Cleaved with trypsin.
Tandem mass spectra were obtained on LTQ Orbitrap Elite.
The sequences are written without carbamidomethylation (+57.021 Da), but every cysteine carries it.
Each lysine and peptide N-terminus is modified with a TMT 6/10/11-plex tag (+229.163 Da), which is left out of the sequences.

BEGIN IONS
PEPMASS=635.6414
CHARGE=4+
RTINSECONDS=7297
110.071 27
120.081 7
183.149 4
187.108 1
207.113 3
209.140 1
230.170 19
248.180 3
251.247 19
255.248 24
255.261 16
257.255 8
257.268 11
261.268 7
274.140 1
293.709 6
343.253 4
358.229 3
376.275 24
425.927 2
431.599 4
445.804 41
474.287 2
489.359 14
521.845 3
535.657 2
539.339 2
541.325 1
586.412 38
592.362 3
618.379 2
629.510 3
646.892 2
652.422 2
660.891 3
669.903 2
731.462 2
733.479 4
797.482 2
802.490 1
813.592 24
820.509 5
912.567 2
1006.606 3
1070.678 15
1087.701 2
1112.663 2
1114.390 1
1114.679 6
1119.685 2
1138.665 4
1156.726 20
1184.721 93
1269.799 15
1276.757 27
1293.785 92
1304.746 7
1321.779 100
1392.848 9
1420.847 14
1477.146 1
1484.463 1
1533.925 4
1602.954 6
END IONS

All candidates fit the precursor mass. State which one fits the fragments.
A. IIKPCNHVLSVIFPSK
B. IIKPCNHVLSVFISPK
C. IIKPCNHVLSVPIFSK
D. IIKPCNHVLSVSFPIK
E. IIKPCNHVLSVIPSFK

D, peptide IIKPCNHVLSVSFPIK.

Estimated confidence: very strong, 99%
Fragment ions:
immonium H: 110.071
immonium F: 120.081
internal SV: 187.108
whole tag: 230.170
internal SVS: 274.140
y3^2+: 293.709
b1: 343.253
y1: 376.275
b8^3+: 474.287
y2: 489.359
y3: 586.412
y10-17^2+: 669.903
y4: 733.479
b3: 813.592
y5: 820.509
y7: 1006.606
b5: 1070.678
y8: 1119.685
a6: 1156.726
b6: 1184.721
a7: 1293.785
b7-17: 1304.746
b7: 1321.779
a8: 1392.848
b8: 1420.847
b9: 1533.925
b10-18: 1602.954